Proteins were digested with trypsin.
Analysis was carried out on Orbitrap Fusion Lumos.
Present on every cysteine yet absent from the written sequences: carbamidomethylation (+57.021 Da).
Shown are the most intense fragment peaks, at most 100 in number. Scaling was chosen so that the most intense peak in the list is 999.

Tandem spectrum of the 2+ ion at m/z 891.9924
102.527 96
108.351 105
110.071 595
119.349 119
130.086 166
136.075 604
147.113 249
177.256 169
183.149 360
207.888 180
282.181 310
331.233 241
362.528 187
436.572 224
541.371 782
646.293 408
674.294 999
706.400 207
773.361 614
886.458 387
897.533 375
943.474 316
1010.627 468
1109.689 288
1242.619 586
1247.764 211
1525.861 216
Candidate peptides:
* [-17.0265]-QVYYHVLGLGEPLALK (high, 90%)
Calculated monoisotopic mass: 1781.9716 Da
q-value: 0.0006
Measured neutral mass: 1781.970 Da
Order not shown by the fragments: Q1-H5, L9-E11, P12-L13, A14-L15
Fragment annotation: 147.11 -> y1, 331.23 -> y3, 541.37 -> y5, 897.53 -> y9, 1010.63 -> y10, 1109.69 -> y11, 674.29 -> b5, 773.36 -> b6, 886.46 -> b7, 943.47 -> b8, 1242.62 -> b11, 130.09 -> y1-NH3, 282.18 -> internal PLA, 110.07 -> H immonium, 136.08 -> Y immonium